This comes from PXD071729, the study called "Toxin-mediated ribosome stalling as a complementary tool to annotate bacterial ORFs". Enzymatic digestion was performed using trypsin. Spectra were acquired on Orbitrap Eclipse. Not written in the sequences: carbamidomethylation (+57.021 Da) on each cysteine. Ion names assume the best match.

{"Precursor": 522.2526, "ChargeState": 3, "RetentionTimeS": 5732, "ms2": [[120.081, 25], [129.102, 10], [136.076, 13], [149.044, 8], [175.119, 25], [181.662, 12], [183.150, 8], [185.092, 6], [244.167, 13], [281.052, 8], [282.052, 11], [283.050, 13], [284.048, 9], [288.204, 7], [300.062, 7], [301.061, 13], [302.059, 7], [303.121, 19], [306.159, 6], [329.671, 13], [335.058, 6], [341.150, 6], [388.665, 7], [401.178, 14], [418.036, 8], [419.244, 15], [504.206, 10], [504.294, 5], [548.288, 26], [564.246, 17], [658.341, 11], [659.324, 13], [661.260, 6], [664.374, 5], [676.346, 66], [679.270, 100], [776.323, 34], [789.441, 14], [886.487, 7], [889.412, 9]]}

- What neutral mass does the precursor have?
  Take the m/z, subtract 1.00728, multiply what remains by 3, and you get 1563.736 Da.

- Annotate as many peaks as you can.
  175.119: y1 +R, 306.159: y2 +M, 419.244: y3 +L, 548.288: y4 +E, 676.346: y5 +Q, 789.441: y6 +L, 886.487: y7 +P, 401.178: b3 +RED, 564.246: b4 +Y, 679.270: b5 +D, 776.323: b6 +P, 388.665: b6^2, 889.412: b7 +L, 658.341: y5-H2O, 659.324: y5-NH3, 329.671: y5-H2O^2, 661.260: b5-H2O, 136.076: imm(Y)

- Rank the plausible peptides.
  REDYDPLQELMR (0.99)